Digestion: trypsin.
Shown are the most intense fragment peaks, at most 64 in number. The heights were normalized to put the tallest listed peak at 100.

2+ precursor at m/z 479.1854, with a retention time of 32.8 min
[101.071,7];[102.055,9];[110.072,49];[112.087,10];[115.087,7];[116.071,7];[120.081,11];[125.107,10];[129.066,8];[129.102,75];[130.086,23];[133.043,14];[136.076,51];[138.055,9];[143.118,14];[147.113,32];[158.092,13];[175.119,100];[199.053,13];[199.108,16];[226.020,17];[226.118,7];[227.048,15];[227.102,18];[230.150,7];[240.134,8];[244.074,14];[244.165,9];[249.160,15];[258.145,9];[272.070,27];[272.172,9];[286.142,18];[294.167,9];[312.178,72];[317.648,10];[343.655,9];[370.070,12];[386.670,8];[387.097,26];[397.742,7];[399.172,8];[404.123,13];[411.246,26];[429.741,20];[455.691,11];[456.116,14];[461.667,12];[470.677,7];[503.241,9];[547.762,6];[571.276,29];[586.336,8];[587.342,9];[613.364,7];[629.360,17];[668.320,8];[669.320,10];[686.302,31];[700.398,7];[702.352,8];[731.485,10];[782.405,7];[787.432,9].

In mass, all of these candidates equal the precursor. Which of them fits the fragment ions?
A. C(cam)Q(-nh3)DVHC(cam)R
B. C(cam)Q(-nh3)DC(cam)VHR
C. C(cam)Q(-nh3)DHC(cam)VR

Answer B: C(cam)Q(-nh3)DC(cam)VHR. How many b and y ions does each candidate match? 8 for A, 10 for B and 8 for C.

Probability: 90%
Assigned peaks:
175.119	y1
312.178	y2
110.072	imm(H)
686.302	y5
571.276	y4
272.070	b2
387.097	b3
411.246	y3
286.142	y4 2+
133.043	a1
244.074	a2
158.092	y1-NH3
370.070	b3-NH3
112.087	imm(R-NH3)
343.655	y5 2+
294.167	y2-H2O
399.172	y6 2+
470.677	prec-NH3 2+